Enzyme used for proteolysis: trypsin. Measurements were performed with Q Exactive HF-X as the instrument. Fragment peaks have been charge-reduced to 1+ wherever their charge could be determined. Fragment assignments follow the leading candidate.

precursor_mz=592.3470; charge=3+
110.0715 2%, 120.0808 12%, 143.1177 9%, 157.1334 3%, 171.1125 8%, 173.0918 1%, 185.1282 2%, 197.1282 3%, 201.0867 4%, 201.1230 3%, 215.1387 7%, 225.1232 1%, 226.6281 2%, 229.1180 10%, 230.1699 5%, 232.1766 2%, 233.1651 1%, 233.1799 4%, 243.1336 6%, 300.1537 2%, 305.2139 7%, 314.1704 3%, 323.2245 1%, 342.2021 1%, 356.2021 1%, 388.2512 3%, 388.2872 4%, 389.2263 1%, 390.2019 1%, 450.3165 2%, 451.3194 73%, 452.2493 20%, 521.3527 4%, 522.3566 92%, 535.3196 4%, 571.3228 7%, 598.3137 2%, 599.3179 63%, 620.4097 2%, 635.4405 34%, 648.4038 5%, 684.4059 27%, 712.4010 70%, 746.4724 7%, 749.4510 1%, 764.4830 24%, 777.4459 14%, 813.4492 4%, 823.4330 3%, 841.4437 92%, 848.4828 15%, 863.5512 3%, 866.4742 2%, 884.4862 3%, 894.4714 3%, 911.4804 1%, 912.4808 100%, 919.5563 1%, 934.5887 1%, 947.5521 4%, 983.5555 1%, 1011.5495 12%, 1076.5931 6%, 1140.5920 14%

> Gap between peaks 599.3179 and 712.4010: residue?
The residue mass of leucine or isoleucine (L/I) is 113.0841, which matches the gap of 113.0831.

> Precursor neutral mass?
Subtract 1.00728 from the m/z and multiply the result by 3: 1774.019 Da.

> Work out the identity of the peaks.
120.08 (F immonium), 143.12 (internal AV-CO), 157.13 (internal LA-CO), 171.11 (internal AV), 173.09 (internal EA-CO), 185.13 (internal LA), 201.09 (internal EA), 201.12 (internal VE-CO), 215.14 (internal LE-CO), 225.12 (internal LE-H2O), 229.12 (internal VE), 243.13 (internal LE), 300.15 (internal EAV), 305.21 (whole tag), 314.17 (internal LEA), 342.20 (internal VEL), 390.20 (internal FLE), 451.32 (y(1)), 452.25 (b(1)), 522.36 (y(2)), 535.32 (b(2)-CH4SO), 571.32 (a(2)), 599.32 (b(2)), 635.44 (y(3)), 648.40 (b(3)-CH4SO), 684.41 (a(3)), 712.40 (b(3)), 746.47 (y(4)-H2O), 764.48 (y(4)), 777.45 (b(4)-CH4SO), 813.45 (a(4)), 823.43 (b(4)-H2O), 841.44 (b(4)), 848.48 (b(5)-CH4SO), 863.55 (y(5)), 884.49 (a(5)), 894.47 (b(5)-H2O), 912.48 (b(5)), 934.59 (y(6)), 947.55 (b(6)-CH4SO), 983.56 (a(6)), 1011.55 (b(6)), 1076.59 (b(7)-CH4SO), 1140.59 (b(7))

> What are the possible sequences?
[+304.2071]-M[+15.9949]FLEAVELAK[+304.2071]
Reliability: 0.99